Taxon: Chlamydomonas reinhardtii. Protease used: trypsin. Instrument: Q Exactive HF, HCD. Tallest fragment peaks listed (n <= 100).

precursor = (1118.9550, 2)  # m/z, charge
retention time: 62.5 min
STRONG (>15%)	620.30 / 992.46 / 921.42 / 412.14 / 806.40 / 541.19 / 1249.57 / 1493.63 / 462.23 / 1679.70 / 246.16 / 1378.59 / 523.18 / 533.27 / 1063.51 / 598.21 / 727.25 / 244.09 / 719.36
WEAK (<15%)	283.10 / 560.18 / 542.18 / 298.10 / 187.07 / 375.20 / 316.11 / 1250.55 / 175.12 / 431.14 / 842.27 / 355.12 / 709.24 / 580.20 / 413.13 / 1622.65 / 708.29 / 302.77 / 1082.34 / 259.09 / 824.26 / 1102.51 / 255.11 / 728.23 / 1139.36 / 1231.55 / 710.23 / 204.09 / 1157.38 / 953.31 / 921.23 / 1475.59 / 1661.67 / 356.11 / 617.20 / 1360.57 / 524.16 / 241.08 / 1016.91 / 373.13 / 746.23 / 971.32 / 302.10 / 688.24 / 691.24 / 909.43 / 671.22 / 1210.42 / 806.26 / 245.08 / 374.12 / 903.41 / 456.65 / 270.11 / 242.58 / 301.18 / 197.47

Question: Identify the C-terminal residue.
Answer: Arginine (R).

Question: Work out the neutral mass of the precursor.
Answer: Take the m/z, subtract 1.00728, multiply what remains by 2, and you get 2235.895 Da.

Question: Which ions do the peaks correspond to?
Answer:
| m/z | ion |
|---|---|
| 175.12 | y1 |
| 187.07 | internal-GE |
| 241.08 | internal-EE-18 |
| 244.09 | internal-GGE |
| 245.08 | internal-ED |
| 246.16 | y2 |
| 259.09 | internal-EE |
| 283.10 | b4-17 |
| 298.10 | internal-GEE-18 |
| 302.10 | internal-GED |
| 316.11 | internal-GEE |
| 373.13 | internal-GGEE |
| 375.20 | y3 |
| 412.14 | b5-17 |
| 431.14 | internal-EGED |
| 462.23 | y4 |
| 533.27 | y5 |
| 541.19 | b6-17 |
| 598.21 | b7-17 |
| 620.30 | y6 |
| 719.36 | y7 |
| 727.25 | b8-17 |
| 806.40 | y8 |
| 842.27 | b9-17 |
| 903.41 | y9-18 |
| 921.42 | y9 |
| 971.32 | b10-17 |
| 992.46 | y10 |
| 1063.51 | y11 |
| 1102.51 | y12-18 |
| 1157.38 | b12-17 |
| 1231.55 | y13-18 |
| 1249.57 | y13 |
| 1378.59 | y14 |
| 1493.63 | y15 |
| 1661.67 | y17-18 |
| 1679.70 | y17 |

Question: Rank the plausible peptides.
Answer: QGGGEEGEDEEGAADSVSASEAR - near certain, 99%

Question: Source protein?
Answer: Uncharacterized protein (CHLRE_06g259600v5, A0A2K3DMM6), residues 422 to 444.

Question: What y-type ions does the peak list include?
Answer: y1, y2, y3, y4, y5, y6, y7, y8, y9, y10, y11, y13, y14, y15 and y17.